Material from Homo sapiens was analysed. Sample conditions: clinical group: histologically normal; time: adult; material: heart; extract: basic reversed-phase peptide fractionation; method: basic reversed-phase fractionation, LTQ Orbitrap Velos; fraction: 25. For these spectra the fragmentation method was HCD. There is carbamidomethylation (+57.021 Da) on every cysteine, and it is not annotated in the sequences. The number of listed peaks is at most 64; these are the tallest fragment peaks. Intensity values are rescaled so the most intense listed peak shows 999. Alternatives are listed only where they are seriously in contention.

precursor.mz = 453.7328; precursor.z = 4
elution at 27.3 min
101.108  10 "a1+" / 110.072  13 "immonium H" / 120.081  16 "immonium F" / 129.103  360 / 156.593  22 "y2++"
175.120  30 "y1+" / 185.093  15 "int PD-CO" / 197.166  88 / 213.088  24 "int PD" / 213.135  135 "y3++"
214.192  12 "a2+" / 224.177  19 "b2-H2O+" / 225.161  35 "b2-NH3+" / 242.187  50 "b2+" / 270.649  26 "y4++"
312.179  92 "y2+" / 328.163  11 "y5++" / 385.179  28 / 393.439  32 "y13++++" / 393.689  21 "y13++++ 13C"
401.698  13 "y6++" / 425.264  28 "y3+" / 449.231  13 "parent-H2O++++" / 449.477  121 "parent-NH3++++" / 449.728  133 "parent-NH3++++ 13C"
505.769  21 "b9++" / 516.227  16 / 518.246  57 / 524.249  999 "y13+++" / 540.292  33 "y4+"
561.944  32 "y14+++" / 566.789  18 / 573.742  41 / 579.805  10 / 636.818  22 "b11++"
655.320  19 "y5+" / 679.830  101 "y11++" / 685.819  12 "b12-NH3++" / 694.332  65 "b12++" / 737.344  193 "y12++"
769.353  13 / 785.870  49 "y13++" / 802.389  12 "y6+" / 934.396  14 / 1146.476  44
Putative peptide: KIPDGERVDFDDIHR, probability 99%
Explained intensity: 78% | Backbone bonds with an ion: 10 of 14 | From protein: Troponin T, cardiac muscle (TNNT2, P45379) | Protein positions: 88-102 | Organism: Homo sapiens | Neutral mass: 1810.902 Da | Order taken from the database: G5-D9